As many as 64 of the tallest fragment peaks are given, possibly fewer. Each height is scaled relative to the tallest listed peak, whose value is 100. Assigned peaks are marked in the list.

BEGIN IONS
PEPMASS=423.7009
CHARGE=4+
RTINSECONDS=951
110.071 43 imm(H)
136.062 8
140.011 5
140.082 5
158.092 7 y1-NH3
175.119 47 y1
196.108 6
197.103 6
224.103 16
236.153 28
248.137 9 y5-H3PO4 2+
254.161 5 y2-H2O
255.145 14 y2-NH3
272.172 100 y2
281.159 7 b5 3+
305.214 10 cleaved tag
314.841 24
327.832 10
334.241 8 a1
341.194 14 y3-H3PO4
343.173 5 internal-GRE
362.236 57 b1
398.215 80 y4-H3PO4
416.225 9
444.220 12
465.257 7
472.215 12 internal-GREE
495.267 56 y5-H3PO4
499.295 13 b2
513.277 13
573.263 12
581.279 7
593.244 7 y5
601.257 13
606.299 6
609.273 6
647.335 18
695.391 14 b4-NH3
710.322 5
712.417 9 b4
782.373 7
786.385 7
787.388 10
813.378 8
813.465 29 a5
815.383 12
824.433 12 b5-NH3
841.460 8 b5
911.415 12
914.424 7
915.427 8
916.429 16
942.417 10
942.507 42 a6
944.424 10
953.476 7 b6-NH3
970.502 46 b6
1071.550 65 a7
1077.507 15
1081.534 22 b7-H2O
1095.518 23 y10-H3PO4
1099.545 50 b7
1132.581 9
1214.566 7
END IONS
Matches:
1) [TMTpro]-GHGREEEPGS[Phospho]PR [0.99]
Modified residues: a TMTpro tag on the N-terminus and phosphorylation on S10
Chemical formula: C60[13C]7H108N21[15N]2O26P
Calculated monoisotopic mass: 1690.7749 Da
Protein match: Tumor suppressor candidate gene 1 protein homolog (Tusc1, Q673H1)
Location: 137-148
Neutral mass: 1690.774 Da
Residues the ladder does not order: G3-R4, P8-S10

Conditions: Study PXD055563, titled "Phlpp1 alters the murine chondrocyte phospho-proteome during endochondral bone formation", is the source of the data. Origin (species): Mus musculus. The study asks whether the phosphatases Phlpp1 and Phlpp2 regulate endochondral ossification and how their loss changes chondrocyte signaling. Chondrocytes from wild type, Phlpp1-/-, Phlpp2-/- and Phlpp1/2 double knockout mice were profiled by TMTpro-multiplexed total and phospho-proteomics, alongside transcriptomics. The sample: material: chondrocytes; extract: phosphopeptide enriched (Fe-NTA); fraction: 03. Enzymatic digestion was performed using trypsin. Measured on Orbitrap Fusion Lumos.